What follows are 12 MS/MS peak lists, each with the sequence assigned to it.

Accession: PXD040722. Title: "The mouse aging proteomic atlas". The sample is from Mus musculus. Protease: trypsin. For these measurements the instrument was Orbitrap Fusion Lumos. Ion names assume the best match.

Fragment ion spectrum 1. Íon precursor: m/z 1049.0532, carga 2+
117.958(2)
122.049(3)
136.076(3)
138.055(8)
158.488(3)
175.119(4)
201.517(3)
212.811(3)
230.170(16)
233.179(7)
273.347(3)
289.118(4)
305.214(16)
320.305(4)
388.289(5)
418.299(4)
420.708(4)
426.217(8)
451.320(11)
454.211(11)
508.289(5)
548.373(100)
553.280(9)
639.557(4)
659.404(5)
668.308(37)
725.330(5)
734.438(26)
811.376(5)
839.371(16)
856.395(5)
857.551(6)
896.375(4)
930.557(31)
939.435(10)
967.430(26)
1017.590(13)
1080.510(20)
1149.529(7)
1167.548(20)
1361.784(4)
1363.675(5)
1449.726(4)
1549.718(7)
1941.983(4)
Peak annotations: y1 at 451.32 | y2 at 548.37 | y4 at 734.44 | y6 at 930.56 | y7 at 1017.59 | b1 at 454.21 | b2 at 553.28 | b3 at 668.31 | b4 at 725.33 | b5 at 839.37 | b6 at 967.43 | b7 at 1080.51 | b8 at 1167.55 | b10 at 1363.68 | b12 at 1549.72 | y3-H2O at 659.40 | b8-H2O at 1149.53 | a1 at 426.22 | a5 at 811.38 | a6 at 939.44 | intact tag at 305.21
Call: [+304.2071]-C[+45.9877]VDGNQLSPVGEPK[+304.2071] (90%)

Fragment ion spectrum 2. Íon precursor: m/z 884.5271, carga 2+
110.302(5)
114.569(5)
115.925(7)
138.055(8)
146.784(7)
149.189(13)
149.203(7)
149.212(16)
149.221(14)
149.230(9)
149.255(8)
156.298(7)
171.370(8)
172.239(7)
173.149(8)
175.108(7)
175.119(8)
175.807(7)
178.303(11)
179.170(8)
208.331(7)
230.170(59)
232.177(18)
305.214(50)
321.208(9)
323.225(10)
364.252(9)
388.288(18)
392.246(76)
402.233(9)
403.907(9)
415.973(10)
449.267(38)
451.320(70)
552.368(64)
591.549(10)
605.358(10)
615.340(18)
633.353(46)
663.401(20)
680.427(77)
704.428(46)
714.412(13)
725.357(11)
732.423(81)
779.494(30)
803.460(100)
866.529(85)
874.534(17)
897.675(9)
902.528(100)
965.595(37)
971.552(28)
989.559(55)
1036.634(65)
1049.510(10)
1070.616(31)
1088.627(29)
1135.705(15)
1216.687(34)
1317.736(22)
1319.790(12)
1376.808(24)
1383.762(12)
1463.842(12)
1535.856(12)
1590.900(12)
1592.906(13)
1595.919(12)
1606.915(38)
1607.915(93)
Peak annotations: y1 at 451.32 | y2 at 552.37 | y3 at 680.43 | y4 at 779.49 | y5 at 866.53 | y6 at 965.60 | y7 at 1036.63 | y8 at 1135.71 | y10 at 1319.79 | y11 at 1376.81 | b1 at 392.25 | b2 at 449.27 | b4 at 633.35 | b5 at 732.42 | b6 at 803.46 | b7 at 902.53 | b8 at 989.56 | b9 at 1088.63 | b10 at 1216.69 | b11 at 1317.74 | y3-NH3 at 663.40 | b4-H2O at 615.34 | b5-H2O at 714.41 | b8-H2O at 971.55 | b9-H2O at 1070.62 | a1 at 364.25 | a4 at 605.36 | a5 at 704.43 | a7 at 874.53 | intact tag at 305.21
Call: (tmtpro)-SGPSVAVSVQTK(tmtpro) (99%)

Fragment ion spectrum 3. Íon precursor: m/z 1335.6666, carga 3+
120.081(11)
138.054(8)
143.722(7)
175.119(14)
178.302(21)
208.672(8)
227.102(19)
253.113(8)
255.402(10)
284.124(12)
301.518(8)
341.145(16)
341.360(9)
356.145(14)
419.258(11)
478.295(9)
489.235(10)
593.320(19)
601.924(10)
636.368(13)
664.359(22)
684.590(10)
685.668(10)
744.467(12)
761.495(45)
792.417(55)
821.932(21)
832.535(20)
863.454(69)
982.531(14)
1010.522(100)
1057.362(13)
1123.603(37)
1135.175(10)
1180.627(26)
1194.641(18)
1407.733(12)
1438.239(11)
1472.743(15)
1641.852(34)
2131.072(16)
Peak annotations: y1 at 175.12 | y4 at 761.50 | y5 at 832.54 | y8 at 1194.64 | y12 at 1641.85 | b1 at 419.26 | b3 at 593.32 | b4 at 664.36 | b5 at 792.42 | b6 at 863.45 | b7 at 1010.52 | b8 at 1123.60 | b9 at 1180.63 | y4-NH3 at 744.47 | a2 at 478.30 | a4 at 636.37 | a7 at 982.53 | int. PE at 227.10 | int. GPE at 284.12 | int. PEN at 341.15 | int. PEE at 356.15 | int. PYLD at 489.24 | imm(F) at 120.08
Call: [+304.2071]-NSSAQAFLGPENPEEPYLDGINYNC[+45.9877]VAPGK[+304.2071]R (90%)

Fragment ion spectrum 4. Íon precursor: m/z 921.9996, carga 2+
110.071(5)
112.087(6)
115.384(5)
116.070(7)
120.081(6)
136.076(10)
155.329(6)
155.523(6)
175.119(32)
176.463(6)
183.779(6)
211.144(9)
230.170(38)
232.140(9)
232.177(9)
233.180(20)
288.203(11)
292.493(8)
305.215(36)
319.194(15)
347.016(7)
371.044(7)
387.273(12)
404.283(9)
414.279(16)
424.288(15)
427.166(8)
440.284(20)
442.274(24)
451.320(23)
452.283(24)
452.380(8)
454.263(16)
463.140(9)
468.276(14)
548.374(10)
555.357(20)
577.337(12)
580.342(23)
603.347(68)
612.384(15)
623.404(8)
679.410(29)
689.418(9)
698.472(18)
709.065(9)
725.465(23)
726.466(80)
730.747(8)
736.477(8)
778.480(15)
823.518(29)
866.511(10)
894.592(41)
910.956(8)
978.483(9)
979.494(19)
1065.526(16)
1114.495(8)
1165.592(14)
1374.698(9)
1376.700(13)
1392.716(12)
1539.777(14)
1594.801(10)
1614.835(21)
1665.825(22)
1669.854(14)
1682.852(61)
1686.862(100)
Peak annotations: y1 at 175.12 | y2 at 288.20 | y3 at 387.27 | y5 at 603.35 | y8 at 978.48 | y9 at 1065.53 | b1 at 452.28 | b2 at 580.34 | b3 at 679.41 | b4 at 778.48 | y12-NH3 at 1374.70 | a1 at 424.29 | imm(R-NH3) at 112.09 | imm(F) at 120.08 | imm(Y) at 136.08 | intact tag at 305.22
Call: (tmtpro)-FQVVSPYDSEVLR (99%)

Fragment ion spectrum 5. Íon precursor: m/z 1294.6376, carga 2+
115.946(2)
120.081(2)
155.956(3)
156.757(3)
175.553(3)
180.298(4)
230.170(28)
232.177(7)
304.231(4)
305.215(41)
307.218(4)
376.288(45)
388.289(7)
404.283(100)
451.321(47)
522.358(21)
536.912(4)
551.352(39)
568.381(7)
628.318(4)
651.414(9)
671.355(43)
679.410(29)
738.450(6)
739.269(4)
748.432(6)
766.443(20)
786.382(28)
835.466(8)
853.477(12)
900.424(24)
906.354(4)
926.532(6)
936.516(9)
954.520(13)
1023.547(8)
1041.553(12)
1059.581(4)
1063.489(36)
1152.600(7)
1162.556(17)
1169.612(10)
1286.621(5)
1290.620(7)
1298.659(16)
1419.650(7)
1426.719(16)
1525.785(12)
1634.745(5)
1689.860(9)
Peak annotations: y1 at 451.32 | y2 at 522.36 | y3 at 671.36 | y4 at 786.38 | y5 at 900.42 | y6 at 1063.49 | y7 at 1162.56 | y8 at 1290.62 | y9 at 1419.65 | y11 at 1634.75 | b1 at 404.28 | b2 at 551.35 | b3 at 679.41 | b4 at 766.44 | b5 at 853.48 | b6 at 954.52 | b7 at 1041.55 | b8 at 1169.61 | b9 at 1298.66 | b10 at 1426.72 | b11 at 1525.79 | b4-H2O at 748.43 | b5-H2O at 835.47 | b6-H2O at 936.52 | b7-H2O at 1023.55 | a1 at 376.29 | a3 at 651.41 | a4 at 738.45 | a6 at 926.53 | imm(F) at 120.08 | intact tag at 305.22
Call: [+304.2071]-VFQSSTSQEQVYNDC[+45.9877]AK[+304.2071] (90%)

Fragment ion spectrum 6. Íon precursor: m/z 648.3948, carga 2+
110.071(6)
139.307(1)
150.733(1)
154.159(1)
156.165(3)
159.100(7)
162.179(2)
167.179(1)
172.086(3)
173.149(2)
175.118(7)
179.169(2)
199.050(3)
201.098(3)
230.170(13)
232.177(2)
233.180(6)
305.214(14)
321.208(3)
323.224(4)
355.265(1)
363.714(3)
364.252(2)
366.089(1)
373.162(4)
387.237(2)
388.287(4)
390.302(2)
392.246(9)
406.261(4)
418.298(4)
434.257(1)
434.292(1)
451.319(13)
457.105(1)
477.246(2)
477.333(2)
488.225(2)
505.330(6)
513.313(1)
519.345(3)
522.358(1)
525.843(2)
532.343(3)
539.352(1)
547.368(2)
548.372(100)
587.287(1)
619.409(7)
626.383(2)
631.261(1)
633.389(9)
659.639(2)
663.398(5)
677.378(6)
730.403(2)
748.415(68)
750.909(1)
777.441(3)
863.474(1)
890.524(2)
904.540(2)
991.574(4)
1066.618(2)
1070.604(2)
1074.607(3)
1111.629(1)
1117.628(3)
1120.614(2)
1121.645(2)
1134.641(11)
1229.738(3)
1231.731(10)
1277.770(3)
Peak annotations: y1 at 451.32 | y2 at 548.37 | y3 at 663.40 | y5 at 777.44 | y6 at 890.52 | b1 at 406.26 | b2 at 519.35 | b4 at 633.39 | b5 at 748.42 | y1-NH3 at 434.29 | b5-H2O at 730.40 | intact tag at 305.21
Call: (tmtpro)-TLGGDPK(tmtpro) (90%)

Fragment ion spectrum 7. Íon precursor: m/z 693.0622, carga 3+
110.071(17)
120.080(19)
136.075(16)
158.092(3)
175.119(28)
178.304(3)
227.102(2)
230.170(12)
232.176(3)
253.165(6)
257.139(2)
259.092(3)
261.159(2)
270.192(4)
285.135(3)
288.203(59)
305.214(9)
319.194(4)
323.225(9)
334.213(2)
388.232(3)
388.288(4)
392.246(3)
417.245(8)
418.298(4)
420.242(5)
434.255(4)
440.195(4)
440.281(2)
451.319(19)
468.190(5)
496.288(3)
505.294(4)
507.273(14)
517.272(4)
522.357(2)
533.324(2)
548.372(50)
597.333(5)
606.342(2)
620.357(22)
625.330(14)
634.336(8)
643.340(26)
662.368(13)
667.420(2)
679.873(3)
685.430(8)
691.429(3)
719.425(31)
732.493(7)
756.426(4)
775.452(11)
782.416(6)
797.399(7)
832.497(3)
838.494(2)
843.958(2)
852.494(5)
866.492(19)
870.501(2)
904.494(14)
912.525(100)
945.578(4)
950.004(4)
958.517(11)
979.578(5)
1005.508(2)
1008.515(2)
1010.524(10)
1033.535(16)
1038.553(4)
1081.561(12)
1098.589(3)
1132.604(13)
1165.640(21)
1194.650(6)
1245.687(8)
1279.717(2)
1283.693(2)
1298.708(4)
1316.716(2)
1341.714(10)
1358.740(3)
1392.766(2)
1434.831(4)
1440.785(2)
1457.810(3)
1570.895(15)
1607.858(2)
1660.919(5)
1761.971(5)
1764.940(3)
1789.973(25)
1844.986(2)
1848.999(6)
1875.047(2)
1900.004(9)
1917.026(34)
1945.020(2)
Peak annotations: y1 at 175.12 | y2 at 288.20 | y3 at 417.25 | y5 at 643.34 | y7 at 912.53 | y9 at 1098.59 | y10++ at 606.34 | y11 at 1358.74 | y11++ at 679.87 | y12 at 1457.81 | y13 at 1570.90 | b1 at 392.25 | b2 at 507.27 | b3 at 620.36 | b4 at 719.43 | b5 at 866.49 | b6 at 979.58 | b8 at 1165.64 | b10 at 1434.83 | b12 at 1660.92 | b13 at 1789.97 | y1-NH3 at 158.09 | y2-H2O at 270.19 | y5-H2O at 625.33 | y6-NH3 at 782.42 | y8-NH3 at 1010.52 | y9-NH3 at 1081.56 | y10-NH3 at 1194.65 | y10-H2O++ at 597.33 | y11-NH3 at 1341.71 | y12-NH3 at 1440.79 | a4 at 691.43 | a5 at 838.49 | a13 at 1761.97 | int. PE at 227.10 | int. EE at 259.09 | int. FL at 261.16 | int. LRPE at 496.29 | imm(F) at 120.08 | intact tag at 305.21
Call: (tmtpro)-SDLVFLADLRPEEIR (99%)

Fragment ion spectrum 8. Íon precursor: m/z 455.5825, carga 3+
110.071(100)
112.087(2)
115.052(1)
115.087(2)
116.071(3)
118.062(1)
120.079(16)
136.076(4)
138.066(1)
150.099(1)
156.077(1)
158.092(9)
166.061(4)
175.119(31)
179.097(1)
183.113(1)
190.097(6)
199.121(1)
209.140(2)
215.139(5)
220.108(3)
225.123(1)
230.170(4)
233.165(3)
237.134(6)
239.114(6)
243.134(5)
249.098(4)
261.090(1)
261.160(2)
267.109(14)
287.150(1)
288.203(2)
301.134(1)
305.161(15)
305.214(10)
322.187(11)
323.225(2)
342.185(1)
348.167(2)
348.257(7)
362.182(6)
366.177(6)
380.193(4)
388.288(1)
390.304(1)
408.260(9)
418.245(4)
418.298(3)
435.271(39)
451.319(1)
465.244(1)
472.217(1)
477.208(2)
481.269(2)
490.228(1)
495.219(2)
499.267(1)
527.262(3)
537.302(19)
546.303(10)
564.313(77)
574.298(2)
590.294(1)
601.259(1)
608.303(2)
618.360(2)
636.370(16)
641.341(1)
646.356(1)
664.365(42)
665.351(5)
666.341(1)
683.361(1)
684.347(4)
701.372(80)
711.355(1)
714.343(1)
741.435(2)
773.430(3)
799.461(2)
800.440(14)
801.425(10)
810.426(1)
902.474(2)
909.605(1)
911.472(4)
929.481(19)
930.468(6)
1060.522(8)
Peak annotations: y1 at 175.12 | y2 at 322.19 | y3 at 435.27 | y4 at 564.31 | y5 at 701.37 | y6 at 800.44 | y7 at 929.48 | y7++ at 465.24 | b3 at 664.37 | b4 at 801.43 | b5 at 930.47 | y1-NH3 at 158.09 | y2-NH3 at 305.16 | y3-NH3 at 418.25 | y4-H2O at 546.30 | y5-H2O at 683.36 | y5-NH3 at 684.35 | y5-H2O++ at 342.19 | y7-H2O at 911.47 | b3-H2O at 646.36 | a1 at 408.26 | a2 at 537.30 | a3 at 636.37 | a4 at 773.43 | a5 at 902.47 | int. VH-CO at 209.14 | int. EL-CO at 215.14 | int. EL-H2O at 225.12 | int. LF-CO at 233.17 | int. VH at 237.13 | int. HE-CO at 239.11 | int. EL at 243.13 | int. HE-H2O at 249.10 | int. LF at 261.16 | int. HE at 267.11 | int. EVH-H2O at 348.17 | int. HEL-H2O at 362.18 | int. EVH at 366.18 | int. HEL at 380.19 | int. EVHE at 495.22 | int. HELF at 527.26 | imm(H) at 110.07 | imm(R-NH3) at 112.09 | imm(F) at 120.08 | intact tag at 305.21
Call: (tmtpro)-MEVHELFR (99%)

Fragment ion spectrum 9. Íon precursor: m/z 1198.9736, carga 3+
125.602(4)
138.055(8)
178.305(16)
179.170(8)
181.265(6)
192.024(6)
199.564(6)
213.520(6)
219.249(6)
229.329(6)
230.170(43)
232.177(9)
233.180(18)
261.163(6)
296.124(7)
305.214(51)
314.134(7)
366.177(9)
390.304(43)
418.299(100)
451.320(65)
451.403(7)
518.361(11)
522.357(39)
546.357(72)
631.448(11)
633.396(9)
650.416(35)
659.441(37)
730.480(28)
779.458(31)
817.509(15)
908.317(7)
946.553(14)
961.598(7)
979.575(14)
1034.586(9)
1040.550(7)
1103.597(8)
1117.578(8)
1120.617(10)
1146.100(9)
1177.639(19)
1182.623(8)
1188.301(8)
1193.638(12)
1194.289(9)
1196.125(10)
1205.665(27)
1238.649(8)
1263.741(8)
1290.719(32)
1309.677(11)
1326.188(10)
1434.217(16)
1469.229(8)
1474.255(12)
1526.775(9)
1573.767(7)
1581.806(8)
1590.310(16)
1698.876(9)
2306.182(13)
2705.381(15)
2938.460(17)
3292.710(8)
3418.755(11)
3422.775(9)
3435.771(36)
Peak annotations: y1 at 451.32 | y2 at 522.36 | y3 at 650.42 | y4 at 779.46 | y6 at 979.58 | y8 at 1205.67 | b1 at 418.30 | b2 at 546.36 | b3 at 659.44 | b4 at 730.48 | b5 at 817.51 | b6 at 946.55 | b8 at 1120.62 | b9 at 1177.64 | b10 at 1290.72 | b8-NH3 at 1103.60 | a1 at 390.30 | a2 at 518.36 | a3 at 631.45 | int. PES-H2O at 296.12 | int. PES at 314.13 | intact tag at 305.21
Call: [+304.2071]-IQIASESSGIPERPC[+45.9877]VLTGTPESIEQAK[+304.2071] (90%)

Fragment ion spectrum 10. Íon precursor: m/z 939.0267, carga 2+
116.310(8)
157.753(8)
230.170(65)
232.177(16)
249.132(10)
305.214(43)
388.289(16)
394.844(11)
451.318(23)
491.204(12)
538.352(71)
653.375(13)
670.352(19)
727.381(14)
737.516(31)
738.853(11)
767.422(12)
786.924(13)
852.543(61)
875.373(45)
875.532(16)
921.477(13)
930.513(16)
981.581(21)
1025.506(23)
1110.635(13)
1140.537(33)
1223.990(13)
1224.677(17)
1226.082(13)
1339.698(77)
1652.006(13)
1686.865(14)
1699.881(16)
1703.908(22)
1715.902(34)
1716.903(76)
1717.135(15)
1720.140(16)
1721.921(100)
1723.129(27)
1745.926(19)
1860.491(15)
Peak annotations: y1 at 451.32 | y2 at 538.35 | y3 at 653.38 | y4 at 767.42 | y6 at 1025.51 | y7 at 1140.54 | b1 at 737.52 | b2 at 852.54 | b3 at 981.58 | b4 at 1110.64 | b5 at 1224.68 | b6 at 1339.70 | b6++ at 670.35 | prec-NH3++ at 930.51 | intact tag at 305.21
Call: (tmtpro)-K(tmtpro)DEENDSK(tmtpro) (99%)

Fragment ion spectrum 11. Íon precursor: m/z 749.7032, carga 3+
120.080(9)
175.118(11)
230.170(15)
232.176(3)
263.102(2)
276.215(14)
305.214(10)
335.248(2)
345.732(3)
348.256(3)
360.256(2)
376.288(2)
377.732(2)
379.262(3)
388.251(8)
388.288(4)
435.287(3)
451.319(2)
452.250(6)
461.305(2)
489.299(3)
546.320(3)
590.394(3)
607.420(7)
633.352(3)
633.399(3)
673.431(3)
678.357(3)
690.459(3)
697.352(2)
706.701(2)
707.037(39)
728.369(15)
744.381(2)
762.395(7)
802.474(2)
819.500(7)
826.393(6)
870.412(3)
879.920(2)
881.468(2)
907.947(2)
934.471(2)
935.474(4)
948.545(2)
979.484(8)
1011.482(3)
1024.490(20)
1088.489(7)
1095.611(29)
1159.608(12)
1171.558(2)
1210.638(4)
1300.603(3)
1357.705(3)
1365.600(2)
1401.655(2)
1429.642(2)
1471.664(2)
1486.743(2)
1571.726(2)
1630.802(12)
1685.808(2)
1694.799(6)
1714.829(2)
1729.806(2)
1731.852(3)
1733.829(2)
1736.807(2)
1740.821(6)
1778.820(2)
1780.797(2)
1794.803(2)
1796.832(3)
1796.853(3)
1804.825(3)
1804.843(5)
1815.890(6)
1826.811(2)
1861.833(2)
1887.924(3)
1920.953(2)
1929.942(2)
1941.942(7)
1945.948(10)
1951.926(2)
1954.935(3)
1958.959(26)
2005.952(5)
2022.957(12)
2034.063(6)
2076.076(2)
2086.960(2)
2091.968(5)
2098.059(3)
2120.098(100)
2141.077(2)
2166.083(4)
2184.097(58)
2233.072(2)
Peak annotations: y1 at 175.12 | y2 at 607.42 | y3++ at 377.73 | y6 at 1159.61 | y11 at 1694.80 | b1 at 452.25 | b4 at 697.35 | b5 at 826.39 | b7 at 1088.49 | y2-NH3 at 590.39 | y3-CH4SO at 690.46 | y3-CH4SO++ at 345.73 | y4-CH4SO at 819.50 | y5-CH4SO at 948.55 | y6-CH4SO at 1095.61 | y7-CH4SO at 1210.64 | y8-CH4SO at 1357.71 | y9-CH4SO at 1486.74 | y11-CH4SO at 1630.80 | y12-CH4SO at 1731.85 | y12-NH3 at 1778.82 | b2-CH4SO at 489.30 | b3-CH4SO at 546.32 | b4-CH4SO at 633.35 | b5-CH4SO at 762.40 | b7-CH4SO at 1024.49 | b8-CH4SO at 1171.56 | b9-CH4SO at 1300.60 | b10-CH4SO at 1429.64 | prec-CH4SO+++ at 728.37 | imm(F) at 120.08 | intact tag at 305.21
Call: (tmtpro)-M(ox)TGSEFDFEEM(ox)K(tmtpro)R (90%)

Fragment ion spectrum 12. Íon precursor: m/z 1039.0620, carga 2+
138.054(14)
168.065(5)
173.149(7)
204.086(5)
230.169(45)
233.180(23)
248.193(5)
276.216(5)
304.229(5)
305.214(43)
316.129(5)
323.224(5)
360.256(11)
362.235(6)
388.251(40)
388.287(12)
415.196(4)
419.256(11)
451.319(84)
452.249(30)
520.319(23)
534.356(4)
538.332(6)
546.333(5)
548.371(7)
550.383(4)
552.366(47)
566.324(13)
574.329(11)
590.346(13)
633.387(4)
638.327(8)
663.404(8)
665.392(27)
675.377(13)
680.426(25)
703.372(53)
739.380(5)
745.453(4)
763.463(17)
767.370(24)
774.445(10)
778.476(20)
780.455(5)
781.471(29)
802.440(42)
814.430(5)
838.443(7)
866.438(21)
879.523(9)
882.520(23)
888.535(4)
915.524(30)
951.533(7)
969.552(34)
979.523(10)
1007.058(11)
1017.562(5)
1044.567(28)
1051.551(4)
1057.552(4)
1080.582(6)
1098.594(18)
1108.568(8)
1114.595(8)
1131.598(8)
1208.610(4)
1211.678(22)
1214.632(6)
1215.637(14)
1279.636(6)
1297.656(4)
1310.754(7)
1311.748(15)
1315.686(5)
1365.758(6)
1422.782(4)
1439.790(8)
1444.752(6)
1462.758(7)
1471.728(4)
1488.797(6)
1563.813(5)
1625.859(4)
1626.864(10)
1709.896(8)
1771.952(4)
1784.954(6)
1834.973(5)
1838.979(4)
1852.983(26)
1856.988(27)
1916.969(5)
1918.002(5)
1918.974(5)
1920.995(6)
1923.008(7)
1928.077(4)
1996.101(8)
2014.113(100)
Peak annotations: y1 at 451.32 | y2 at 552.37 | y3 at 680.43 | y4 at 781.47 | y5 at 882.52 | y6 at 969.55 | y7 at 1098.59 | y8 at 1211.68 | y9 at 1310.75 | y10 at 1439.79 | y11 at 1625.86 | b1 at 452.25 | b2 at 638.33 | b3 at 767.37 | b4 at 866.44 | b5 at 979.52 | b6 at 1108.57 | y2-H2O at 534.36 | y3-NH3 at 663.40 | y4-H2O at 763.46 | y6-H2O at 951.53 | y7-H2O at 1080.58 | b2-CH4SO at 574.33 | b3-CH4SO at 703.37 | b4-CH4SO at 802.44 | b5-CH4SO at 915.52 | b6-CH4SO at 1044.57 | b7-CH4SO at 1131.60 | a3 at 739.38 | a4 at 838.44 | prec-CH4SO++ at 1007.06 | int. WEV at 415.20 | intact tag at 305.21
Call: (tmtpro)-M(ox)WEVLESTTQTK(tmtpro) (99%)